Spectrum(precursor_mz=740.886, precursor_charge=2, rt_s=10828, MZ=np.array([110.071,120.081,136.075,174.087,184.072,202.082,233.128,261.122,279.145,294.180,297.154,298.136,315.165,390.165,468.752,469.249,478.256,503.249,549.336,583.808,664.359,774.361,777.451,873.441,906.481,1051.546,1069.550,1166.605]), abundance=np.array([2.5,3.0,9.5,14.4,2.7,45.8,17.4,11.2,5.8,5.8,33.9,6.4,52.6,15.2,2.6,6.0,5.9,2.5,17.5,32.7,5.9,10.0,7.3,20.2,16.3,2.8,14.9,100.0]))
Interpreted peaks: 294.180 [y2]; 549.336 [y5]; 664.359 [y6]; 777.451 [y7]; 906.481 [y8]; 1069.550 [y9]; 1166.605 [y10]; 583.808 [y10²⁺]; 202.082 [b2]; 315.165 [b3]; 1051.546 [y9-H2O]; 184.072 [b2-H2O]; 297.154 [b3-H2O]; 298.136 [b3-NH3]; 174.087 [a2]; 233.128 [int(PY-CO)]; 261.122 [int(PY)]; 390.165 [int(PYE)]; 503.249 [int(LPYE)]; 120.081 [F immonium]; 136.075 [Y immonium]
Putative IDs:
  NSLPYEIDGVVFK 99%
Mods: none; Formula: C69H105N15O21; Calculated mass: 1479.7609 Da; Precursor neutral mass: 1479.757 Da; Residues whose order the peaks leave open: N1-S2, G9-V11, F12-K13

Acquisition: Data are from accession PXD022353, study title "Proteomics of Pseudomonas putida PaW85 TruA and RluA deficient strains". The sample was taken from Pseudomonas putida KT2440. Sample details: strain: PaW85 (KT2440 isogenic); material: whole cells; genotype: wild type; medium: M9 glucose + casamino acids; time: mid-log phase. Enzyme used for proteolysis: trypsin. The measurements were made on LTQ Orbitrap XL.